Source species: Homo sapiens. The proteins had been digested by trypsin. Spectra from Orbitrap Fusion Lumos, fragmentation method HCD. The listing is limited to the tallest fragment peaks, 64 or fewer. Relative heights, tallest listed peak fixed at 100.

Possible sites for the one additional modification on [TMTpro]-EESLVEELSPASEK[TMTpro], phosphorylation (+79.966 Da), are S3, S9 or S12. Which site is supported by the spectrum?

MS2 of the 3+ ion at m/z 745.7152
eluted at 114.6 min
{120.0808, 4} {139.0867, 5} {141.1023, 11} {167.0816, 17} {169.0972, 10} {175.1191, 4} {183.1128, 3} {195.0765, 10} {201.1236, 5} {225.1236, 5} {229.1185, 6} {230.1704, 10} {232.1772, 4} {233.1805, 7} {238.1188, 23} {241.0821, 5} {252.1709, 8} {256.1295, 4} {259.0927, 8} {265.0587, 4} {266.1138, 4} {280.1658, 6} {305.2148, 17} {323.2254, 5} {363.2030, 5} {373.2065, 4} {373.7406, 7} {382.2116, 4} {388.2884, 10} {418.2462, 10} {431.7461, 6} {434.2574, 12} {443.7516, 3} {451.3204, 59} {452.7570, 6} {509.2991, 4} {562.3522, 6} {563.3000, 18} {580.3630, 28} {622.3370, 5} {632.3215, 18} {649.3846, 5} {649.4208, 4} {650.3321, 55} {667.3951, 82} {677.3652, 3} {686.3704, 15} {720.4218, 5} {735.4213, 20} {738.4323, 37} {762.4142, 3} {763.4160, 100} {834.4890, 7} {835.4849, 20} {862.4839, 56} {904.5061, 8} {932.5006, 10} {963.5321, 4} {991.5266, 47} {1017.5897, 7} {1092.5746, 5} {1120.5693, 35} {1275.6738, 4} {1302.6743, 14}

With the modification at S9, the peptide reads [TMTpro]-EESLVEELS[Phospho]PASEK[TMTpro]. The assignment to S9 agrees with y3 at 667.3951, y4 at 738.4323 and y5 at 835.4849, while the assignment to S12 does not. The fragment evidence, b3 at 650.3321, b4 at 763.4160 and b5 at 862.4839, agrees with S9 but not with S3.

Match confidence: 99%
Labelled peaks:
b4 763.4160
y3 667.3951
y1 451.3204
b5 862.4839
b3 650.3321
b6 991.5266
y4 738.4323
b7 1120.5693
y2 580.3630
int PAS-H2O 238.1188
y5 835.4849
a4 735.4213
b2 563.3000
b3-H2O 632.3215
whole tag 305.2148
b9-H3PO4 1302.6743
b1 434.2574
int PA-CO 141.1023
y5++ 418.2462
int PA 169.0972
y6-H3PO4 904.5061
int EE 259.0927
y7-H3PO4 1017.5897
a5 834.4890
y2-H2O 562.3522
y6-H3PO4++ 452.7570
int VE 229.1185
int EE-H2O 241.0821
y3-H2O 649.3846
a3 622.3370
y4-H2O 720.4218
int SL 201.1236
a7 1092.5746
y7-H3PO4++ 509.2991
y9-H3PO4 1275.6738
int PAS 256.1295
a6 963.5321
int S[Phospho]P 265.0587
int SL-H2O 183.1128